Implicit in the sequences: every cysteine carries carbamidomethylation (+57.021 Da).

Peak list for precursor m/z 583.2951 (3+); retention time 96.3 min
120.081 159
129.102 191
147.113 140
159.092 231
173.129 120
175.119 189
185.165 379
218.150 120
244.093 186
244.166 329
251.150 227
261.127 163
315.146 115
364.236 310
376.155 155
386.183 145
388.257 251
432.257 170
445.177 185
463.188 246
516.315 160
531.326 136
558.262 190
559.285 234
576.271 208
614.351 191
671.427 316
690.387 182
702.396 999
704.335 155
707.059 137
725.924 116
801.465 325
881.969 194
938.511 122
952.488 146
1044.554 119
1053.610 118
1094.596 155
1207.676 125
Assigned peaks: y(1)-H2O+ (129.102), y(1)+ (147.113), imm(W) (159.092), y(2)+ (218.150), int. QD (244.093), b(2)+ (261.127), int. WQ (315.146), b(3)+ (376.155), int. WQA (386.183), y(4)+ (388.257), b(4)-H2O+ (445.177), b(4)+ (463.188), y(5)+ (516.315), b(5)-H2O+ (558.262), b(5)+ (576.271), y(6)+ (702.396), b(6)+ (704.335), y(7)+ (801.465), y(9)+ (1044.554)
Candidates, best first:
1. M(+15.99)LDSLQDQVWQAVAK [0.99]
Calculated monoisotopic mass: 1746.8611 Da
Explained intensity: 51%
Protein: Possible protease IV SppA (Endopeptidase IV) (Signal peptide peptidase) (sppA, P95072)
Species: Mycobacterium tuberculosis
Residues whose order the peaks leave open: M1-L2, D7-Q8, A12-V13

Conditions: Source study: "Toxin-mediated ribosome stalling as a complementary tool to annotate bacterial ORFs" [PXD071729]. The sample was obtained from Mycobacterium tuberculosis H37Rv. Proteolysis was carried out with trypsin. The spectra were recorded on Orbitrap Eclipse.